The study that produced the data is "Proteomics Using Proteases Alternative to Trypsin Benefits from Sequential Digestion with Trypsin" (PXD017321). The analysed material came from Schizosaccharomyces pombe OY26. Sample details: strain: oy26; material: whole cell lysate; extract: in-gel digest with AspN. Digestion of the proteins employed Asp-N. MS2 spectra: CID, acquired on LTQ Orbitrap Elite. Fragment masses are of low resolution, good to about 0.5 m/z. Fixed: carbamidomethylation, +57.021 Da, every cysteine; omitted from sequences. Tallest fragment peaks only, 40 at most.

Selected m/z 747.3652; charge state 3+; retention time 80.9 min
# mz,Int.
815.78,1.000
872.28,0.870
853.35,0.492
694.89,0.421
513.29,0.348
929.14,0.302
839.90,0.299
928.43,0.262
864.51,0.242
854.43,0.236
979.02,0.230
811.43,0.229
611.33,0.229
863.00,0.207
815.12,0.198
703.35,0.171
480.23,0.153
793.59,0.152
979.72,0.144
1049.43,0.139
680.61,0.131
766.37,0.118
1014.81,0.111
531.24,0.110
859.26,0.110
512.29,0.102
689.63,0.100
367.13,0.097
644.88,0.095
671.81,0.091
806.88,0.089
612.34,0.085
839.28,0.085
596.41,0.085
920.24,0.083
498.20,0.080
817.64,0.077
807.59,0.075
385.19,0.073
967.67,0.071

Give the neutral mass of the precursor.
Neutral mass = 3 × (m/z − 1.00728) = 2239.074 Da.

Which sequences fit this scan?
DPATILPMTHNPVSASSQSMR
Certainty: 99%
Other contenders: none

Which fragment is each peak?
m/z 367.13: b(4)-H2O
m/z 385.19: b(4)
m/z 480.23: b(5)-H2O
m/z 498.20: b(5)
m/z 596.41: b(11) 2+
m/z 611.33: b(6)
m/z 612.34: b(6) isotope
m/z 644.88: b(12) 2+
m/z 766.37: y(7)
m/z 811.43: a(8)
m/z 815.78: y(15) 2+
m/z 839.28: b(8)
m/z 853.35: y(8)
m/z 854.43: y(8) isotope
m/z 863.00: y(16)-H2O 2+
m/z 872.28: y(16) 2+
m/z 928.43: y(17) 2+
m/z 979.02: y(18) 2+
m/z 1014.81: y(19) 2+
m/z 1049.43: y(10)

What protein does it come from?
GDP-mannose transporter (vrg4, Q9UTK8), residues 319 to 339.

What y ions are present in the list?
y7, y8, y10, y15, y16, y17, y18 and y19.